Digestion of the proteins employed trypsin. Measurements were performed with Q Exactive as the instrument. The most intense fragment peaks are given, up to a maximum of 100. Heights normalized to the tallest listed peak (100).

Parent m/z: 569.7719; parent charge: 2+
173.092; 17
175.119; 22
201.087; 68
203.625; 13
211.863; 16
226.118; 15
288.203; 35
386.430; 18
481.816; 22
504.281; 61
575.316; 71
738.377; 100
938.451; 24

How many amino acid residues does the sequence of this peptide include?
Peptide length = 10 residues.

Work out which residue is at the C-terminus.
That is arginine (R).

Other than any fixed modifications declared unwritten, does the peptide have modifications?
None.

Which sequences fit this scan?
EAAEYASEIR
Match confidence: 99%
Close rivals: none found

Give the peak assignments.
y6: 738.377
y5: 575.316
b2: 201.087
y4: 504.281
y2: 288.203
y8: 938.451
y1: 175.119
a2: 173.092

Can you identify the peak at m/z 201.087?
The identity of the m/z 201.087 peak is b2: the first 2 residues (EA), charge 1+.

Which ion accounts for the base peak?
The ion observed at m/z 738.377 is y6. It represents the last 6 residues (YASEIR), charge 1+.

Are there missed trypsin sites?
None present.

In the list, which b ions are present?
b2.